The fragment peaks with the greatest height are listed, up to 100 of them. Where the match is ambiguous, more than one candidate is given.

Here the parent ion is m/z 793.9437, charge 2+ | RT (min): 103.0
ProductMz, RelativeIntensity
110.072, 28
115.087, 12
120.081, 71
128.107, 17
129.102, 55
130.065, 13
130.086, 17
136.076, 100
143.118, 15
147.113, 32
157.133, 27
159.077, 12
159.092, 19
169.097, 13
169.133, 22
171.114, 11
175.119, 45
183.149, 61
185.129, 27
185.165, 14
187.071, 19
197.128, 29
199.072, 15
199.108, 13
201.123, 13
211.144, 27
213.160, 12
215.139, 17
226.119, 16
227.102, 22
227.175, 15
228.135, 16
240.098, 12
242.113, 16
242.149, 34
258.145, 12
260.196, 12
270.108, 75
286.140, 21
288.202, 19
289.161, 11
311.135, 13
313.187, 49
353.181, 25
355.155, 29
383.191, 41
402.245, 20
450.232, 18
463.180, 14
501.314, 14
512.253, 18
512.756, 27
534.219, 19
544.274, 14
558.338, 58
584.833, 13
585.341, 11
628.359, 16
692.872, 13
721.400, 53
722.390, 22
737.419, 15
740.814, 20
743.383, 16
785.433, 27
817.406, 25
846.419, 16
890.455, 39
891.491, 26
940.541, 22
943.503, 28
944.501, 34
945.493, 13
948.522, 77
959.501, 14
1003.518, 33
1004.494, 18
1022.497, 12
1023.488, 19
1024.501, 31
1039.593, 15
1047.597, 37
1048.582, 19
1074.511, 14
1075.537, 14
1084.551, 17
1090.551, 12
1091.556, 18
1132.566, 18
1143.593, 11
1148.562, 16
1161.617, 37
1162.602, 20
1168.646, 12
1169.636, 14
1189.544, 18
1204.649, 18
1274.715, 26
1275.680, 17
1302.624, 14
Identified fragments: y1 147.113; y2 260.196; y6 628.359; y7 743.383; y8 890.455; y11 1161.617; y12 1274.715; b2 185.129; b3 313.187; b9 959.501; y1-H2O 129.102; y1-NH3 130.086; y11-H2O 1143.593; y13-H2O²⁺ 692.872; a2 157.133; precursor-NH3²⁺ 785.433; immonium F 120.081
Proposed peptides:
1) ALQLGTLFS(fo)PAEALK (prob. 90%)
PTMs: formylation on S9
Theoretical neutral mass: 1585.8716 Da
Mass error: +0.8 ppm
Cleavages seen: 8 of 14
Protein match: Enoyl-CoA delta isomerase 1, mitochondrial (Eci1, P42125)
Position in protein: 192-206
Neutral mass: 1585.873 Da
Order taken from the database: A1-L2, G5-L7, P10-A13

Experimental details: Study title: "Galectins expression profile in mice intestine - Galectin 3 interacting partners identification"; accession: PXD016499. This one is from Mus musculus. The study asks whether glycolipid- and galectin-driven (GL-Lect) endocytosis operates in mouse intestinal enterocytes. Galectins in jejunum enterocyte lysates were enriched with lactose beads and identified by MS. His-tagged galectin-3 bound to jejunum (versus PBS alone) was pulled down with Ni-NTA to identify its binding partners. Sample conditions: strain: C57BL/6; material: jejunum enterocytes. enzyme=trypsin. Method used for fragmentation: HCD.